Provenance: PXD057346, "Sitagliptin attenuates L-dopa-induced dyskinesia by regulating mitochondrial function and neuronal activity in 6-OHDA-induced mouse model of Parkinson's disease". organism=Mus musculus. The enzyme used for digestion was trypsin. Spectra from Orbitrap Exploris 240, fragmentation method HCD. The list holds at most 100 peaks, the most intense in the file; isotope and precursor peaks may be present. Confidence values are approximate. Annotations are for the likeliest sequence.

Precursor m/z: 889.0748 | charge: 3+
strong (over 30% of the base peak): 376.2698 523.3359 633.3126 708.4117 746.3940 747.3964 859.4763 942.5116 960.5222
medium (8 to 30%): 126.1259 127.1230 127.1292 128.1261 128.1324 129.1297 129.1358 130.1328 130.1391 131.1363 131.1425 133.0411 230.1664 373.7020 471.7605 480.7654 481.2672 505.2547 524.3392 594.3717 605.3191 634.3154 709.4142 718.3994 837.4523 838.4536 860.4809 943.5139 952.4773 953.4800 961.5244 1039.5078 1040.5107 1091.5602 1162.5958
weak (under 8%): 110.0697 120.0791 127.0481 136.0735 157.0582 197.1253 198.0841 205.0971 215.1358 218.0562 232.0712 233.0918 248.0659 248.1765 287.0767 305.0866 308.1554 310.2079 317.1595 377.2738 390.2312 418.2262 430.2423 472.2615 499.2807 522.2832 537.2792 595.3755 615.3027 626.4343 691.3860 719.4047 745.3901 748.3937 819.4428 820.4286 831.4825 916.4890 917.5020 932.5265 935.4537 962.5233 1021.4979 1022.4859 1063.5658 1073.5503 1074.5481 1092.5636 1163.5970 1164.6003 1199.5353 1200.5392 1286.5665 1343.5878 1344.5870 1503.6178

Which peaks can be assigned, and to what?
mz,ion
746.3940,b5
633.3126,b4
859.4763,b6
523.3359,y2
960.5222,b7
376.2698,y1
708.4117,y4
747.3964,b5 isotope
942.5116,b7-H2O
594.3717,y3
952.4773,y6
128.1324,reporter
230.1664,intact tag
837.4523,y5
129.1297,reporter
130.1328,reporter
128.1261,reporter
130.1391,reporter
718.3994,a5
634.3154,b4 isotope
1039.5078,y7
133.0411,imm(C(cam))
127.1292,reporter
860.4809,b6 isotope
126.1259,reporter
129.1358,reporter
961.5244,b7 isotope
127.1230,reporter
131.1425,reporter
1091.5602,b8
1162.5958,b9
131.1363,reporter
605.3191,a4
953.4800,y6 isotope
709.4142,y4 isotope
943.5139,b7-H2O isotope
524.3392,y2 isotope
505.2547,b3
838.4536,y5 isotope
1040.5107,y7 isotope
233.0918,int. TM
305.0866,int. C[+57.0215]GS
1199.5353,y8
1163.5970,b9 isotope
418.2262,b2
1073.5503,b8-H2O
1343.5878,y10
831.4825,a6
287.0767,int. C[+57.0215]GS-H2O
595.3755,y3 isotope
218.0562,int. C[+57.0215]G
197.1253,int. IT-H2O
205.0971,int. TM-CO
1344.5870,y10 isotope
248.0659,int. SC[+57.0215]
819.4428,y5-H2O
215.1358,int. IT
748.3937,b5 2nd isotope
615.3027,b4-H2O
691.3860,y4-NH3
232.0712,int. AC[+57.0215]
1092.5636,b8 isotope
377.2738,y1 isotope
719.4047,a5 isotope
120.0791,imm(F)
1503.6178,y11
1286.5665,y9
1200.5392,y8 isotope
820.4286,y5-NH3
1074.5481,b8-H2O isotope
935.4537,y6-NH3
1063.5658,a8
1164.6003,b9 2nd isotope
932.5265,a7
1021.4979,y7-H2O
390.2312,a2
1022.4859,y7-NH3
962.5233,b7 2nd isotope

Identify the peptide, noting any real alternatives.
[+229.1629]-GMSQLITMAC[+57.0215]GSC[+57.0215]SN[+0.9840]ENAFK[+229.1629]
Match confidence: 99%

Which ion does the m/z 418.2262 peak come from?
The ion b2 accounts for m/z 418.2262: the first 2 residues (GM), charge 1+.